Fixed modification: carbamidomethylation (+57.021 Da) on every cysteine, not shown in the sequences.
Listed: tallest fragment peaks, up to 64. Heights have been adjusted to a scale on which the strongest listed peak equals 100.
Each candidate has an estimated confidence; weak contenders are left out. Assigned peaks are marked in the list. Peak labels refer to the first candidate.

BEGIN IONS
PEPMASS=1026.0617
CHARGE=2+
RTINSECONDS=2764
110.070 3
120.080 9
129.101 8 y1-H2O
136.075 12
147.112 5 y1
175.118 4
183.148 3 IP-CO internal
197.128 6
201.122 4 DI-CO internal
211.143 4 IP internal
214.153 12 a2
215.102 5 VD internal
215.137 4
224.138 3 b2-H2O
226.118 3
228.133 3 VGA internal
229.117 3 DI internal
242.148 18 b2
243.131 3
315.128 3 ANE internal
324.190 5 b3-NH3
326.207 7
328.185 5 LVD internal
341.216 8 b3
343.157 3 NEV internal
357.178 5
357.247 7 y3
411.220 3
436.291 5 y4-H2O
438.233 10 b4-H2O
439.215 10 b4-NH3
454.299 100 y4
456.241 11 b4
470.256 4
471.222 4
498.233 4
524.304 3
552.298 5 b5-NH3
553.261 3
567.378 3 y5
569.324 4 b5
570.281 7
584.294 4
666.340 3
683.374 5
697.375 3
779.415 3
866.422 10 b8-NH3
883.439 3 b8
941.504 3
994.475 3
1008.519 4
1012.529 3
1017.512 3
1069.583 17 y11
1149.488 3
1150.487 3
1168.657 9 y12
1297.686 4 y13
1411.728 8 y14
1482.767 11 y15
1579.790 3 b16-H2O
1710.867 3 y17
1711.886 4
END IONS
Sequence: QLVDIANEVGASESAIPPLK
Confidence: 45%
Next best: QLVDIANEVGASESALPPLK (45%)
Mass alone cannot separate the I and L versions.

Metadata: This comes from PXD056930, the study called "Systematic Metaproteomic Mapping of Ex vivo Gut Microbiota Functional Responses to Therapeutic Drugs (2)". The sample: organism: human gut metagenome; material: feces (ex vivo cultured gut microbiota). Proteolytic enzyme: trypsin. The peptide ions were fragmented by HCD; the mass spectrometer was Orbitrap Exploris 480.